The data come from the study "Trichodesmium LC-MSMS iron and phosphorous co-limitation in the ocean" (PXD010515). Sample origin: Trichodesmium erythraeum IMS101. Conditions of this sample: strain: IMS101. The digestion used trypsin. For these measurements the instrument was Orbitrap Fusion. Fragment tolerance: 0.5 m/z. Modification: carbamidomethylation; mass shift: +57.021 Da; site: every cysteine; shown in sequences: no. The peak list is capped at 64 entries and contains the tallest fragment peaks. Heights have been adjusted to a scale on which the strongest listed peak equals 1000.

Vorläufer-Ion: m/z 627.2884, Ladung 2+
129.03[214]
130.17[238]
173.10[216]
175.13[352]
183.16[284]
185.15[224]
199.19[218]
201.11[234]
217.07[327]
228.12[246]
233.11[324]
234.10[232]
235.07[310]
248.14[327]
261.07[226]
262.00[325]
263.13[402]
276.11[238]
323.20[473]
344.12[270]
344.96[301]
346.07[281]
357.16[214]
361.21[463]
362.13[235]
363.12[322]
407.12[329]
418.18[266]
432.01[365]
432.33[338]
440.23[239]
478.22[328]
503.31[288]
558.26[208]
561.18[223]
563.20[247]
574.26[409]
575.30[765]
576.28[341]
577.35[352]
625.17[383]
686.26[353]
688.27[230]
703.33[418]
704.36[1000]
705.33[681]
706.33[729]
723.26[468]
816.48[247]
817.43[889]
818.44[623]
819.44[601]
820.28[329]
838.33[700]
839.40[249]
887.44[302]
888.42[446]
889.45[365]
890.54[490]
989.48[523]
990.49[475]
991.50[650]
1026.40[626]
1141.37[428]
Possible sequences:
1. INGMDCMAITK (99%)
Mods: only the fixed ones
Calculated monoisotopic mass: 1252.5614 Da
Mass error: +0.7 ppm
Explained intensity: 17%
Backbone bonds with an ion: 7 of 10
Protein: Adenylosuccinate synthetase (purA, Q10ZD0)
Protein positions: 320-330
Protein's organism: Trichodesmium erythraeum
Neutral mass: 1252.562 Da
Residues whose order the peaks leave open: I1-N2, G3-M4, T10-K11
Peak annotations:
129.03[214] "y1-18"
130.17[238] "n/a"
173.10[216] "n/a"
175.13[352] "n/a"
183.16[284] "n/a"
185.15[224] "n/a"
199.19[218] "n/a"
201.11[234] "n/a"
217.07[327] "n/a"
228.12[246] "b2"
233.11[324] "n/a"
234.10[232] "n/a"
235.07[310] "n/a"
248.14[327] "y2"
261.07[226] "n/a"
262.00[325] "n/a"
263.13[402] "n/a"
276.11[238] "n/a"
323.20[473] "n/a"
344.12[270] "y3-17"
344.96[301] "n/a"
346.07[281] "n/a"
357.16[214] "n/a"
361.21[463] "y3"
362.13[235] "n/a"
363.12[322] "n/a"
407.12[329] "n/a"
418.18[266] "n/a"
432.01[365] "n/a"
432.33[338] "y4"
440.23[239] "n/a"
478.22[328] "n/a"
503.31[288] "n/a"
558.26[208] "n/a"
561.18[223] "n/a"
563.20[247] "y5"
574.26[409] "n/a"
575.30[765] "n/a"
576.28[341] "n/a"
577.35[352] "n/a"
625.17[383] "n/a"
686.26[353] "n/a"
688.27[230] "n/a"
703.33[418] "n/a"
704.36[1000] "n/a"
705.33[681] "n/a"
706.33[729] "n/a"
723.26[468] "y6"
816.48[247] "n/a"
817.43[889] "n/a"
818.44[623] "n/a"
819.44[601] "n/a"
820.28[329] "n/a"
838.33[700] "y7"
839.40[249] "y7 isotope"
887.44[302] "n/a"
888.42[446] "n/a"
889.45[365] "n/a"
890.54[490] "n/a"
989.48[523] "n/a"
990.49[475] "n/a"
991.50[650] "n/a"
1026.40[626] "y9"
1141.37[428] "n/a"